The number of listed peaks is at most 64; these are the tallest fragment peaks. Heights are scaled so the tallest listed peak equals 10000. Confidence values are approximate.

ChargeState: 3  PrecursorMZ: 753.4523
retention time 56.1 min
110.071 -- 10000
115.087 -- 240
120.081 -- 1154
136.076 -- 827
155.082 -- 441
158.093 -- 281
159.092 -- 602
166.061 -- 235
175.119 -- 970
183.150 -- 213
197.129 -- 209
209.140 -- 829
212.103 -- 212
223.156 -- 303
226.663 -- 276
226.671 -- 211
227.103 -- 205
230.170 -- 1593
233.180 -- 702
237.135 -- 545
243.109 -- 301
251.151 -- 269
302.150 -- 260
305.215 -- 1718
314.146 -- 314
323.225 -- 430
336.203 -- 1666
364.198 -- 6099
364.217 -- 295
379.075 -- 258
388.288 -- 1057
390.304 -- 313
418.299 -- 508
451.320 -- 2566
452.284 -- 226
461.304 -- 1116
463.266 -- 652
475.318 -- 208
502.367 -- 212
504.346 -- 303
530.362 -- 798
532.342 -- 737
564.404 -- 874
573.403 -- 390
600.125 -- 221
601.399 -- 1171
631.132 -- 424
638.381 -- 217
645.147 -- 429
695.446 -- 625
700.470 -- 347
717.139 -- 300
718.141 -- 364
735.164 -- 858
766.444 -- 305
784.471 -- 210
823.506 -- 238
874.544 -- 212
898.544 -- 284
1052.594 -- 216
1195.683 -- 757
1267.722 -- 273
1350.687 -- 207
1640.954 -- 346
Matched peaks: imm(H) at 110.071, imm(F) at 120.081, int PG at 155.082, int VP at 197.129, int HV-CO at 209.140, int LH-CO at 223.156, int HV at 237.135, int LH at 251.151, int PGF at 302.150, intact tag at 305.215, a(3) at 336.203, b(3) at 364.198, y(1) at 451.320, b(4) at 463.266, int PK(tmtpro)-CO at 502.367, int K(tmtpro)A at 504.346, int PK(tmtpro) at 530.362, y(2) at 564.404, int PK(tmtpro)A at 601.399, y(3) at 695.446, int VPK(tmtpro)A at 700.470, y(4) at 823.506, y(11)²⁺ at 898.544, y(8) at 1195.683
First choice: (ac)-ALHVPK(tmtpro)APGFAQMLK(tmtpro)
Probability correct: 99%
Runners-up: none
PTMs: acetylation on the N-terminus, a TMTpro tag on K6 and a TMTpro tag on K15
Elemental formula: C93[13C]14H174N22[15N]4O24S
Precursor error: +3.7 ppm
Matched intensity: 65%
Backbone bonds with an ion: 7 of 14
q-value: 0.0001
Species: Homo sapiens
Precursor neutral mass: 2257.335 Da
Residues the ladder does not order: A1-H3, P5-A7, P8-A11

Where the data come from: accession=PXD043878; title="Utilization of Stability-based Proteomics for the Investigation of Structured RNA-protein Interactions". Derived from Homo sapiens. Sample conditions: strain: LNCaP; material: nuclear lysate. The proteins had been digested by trypsin. Instrument and fragmentation method: Orbitrap Exploris 480, HCD.